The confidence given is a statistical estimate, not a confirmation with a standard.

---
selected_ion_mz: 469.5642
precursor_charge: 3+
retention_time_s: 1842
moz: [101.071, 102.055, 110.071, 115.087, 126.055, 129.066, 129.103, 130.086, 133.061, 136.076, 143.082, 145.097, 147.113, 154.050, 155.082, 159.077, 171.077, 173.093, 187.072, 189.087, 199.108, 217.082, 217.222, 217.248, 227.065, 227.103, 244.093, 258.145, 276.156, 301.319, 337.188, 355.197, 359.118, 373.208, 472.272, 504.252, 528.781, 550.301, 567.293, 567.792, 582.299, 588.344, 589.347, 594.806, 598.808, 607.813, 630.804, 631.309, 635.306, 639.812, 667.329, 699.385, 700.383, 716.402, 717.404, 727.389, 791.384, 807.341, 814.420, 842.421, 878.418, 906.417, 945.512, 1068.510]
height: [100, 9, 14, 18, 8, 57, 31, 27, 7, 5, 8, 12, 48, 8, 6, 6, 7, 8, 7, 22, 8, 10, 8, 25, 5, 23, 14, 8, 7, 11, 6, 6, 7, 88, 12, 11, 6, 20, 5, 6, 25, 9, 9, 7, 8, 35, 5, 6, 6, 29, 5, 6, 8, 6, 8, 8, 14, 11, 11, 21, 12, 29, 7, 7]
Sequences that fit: {"GADGVM[+15.9949]RTMVPEK": "55%", "GADGVMRTM[+15.9949]VPEK": "40%"}
Species: Mus musculus
Peak labels for the leading candidate:
ion	m/z
y1	147.113
y2	276.156
y3	373.208
y4	472.272
y8^2	504.252
y10^2	582.299
y11^2	639.812
b2	129.066
b3	244.093
y1-H2O	129.103
y1-NH3	130.086
y2-H2O	258.145
y3-H2O	355.197
y10-CH4SO^2	550.301
y11-CH4SO^2	607.813
y11-H2O^2	630.804
a2	101.071
int. AD-CO	159.077
int. AD	187.072
int. PE-CO	199.108
int. PE	227.103
Imm-E	102.055
y11-H2O^2 iso1	631.309

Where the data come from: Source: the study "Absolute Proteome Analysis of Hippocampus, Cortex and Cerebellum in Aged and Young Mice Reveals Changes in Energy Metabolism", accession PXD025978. Sample source (organism): Mus musculus. Label-free total protein approach proteomics comparing young (1 month) and aged (22 month) mouse brains. Hippocampus, frontal cortex and cerebellum from five animals per age group were analysed to assess age-related changes in energy metabolism and neurotransmission proteins. Sample conditions: strain: C57BL/10J; extract: SDS lysate, MED FASP LysC and trypsin digest. The sample was digested using trypsin. The mass spectrometer used was Q Exactive HF, with HCD as the fragmentation method.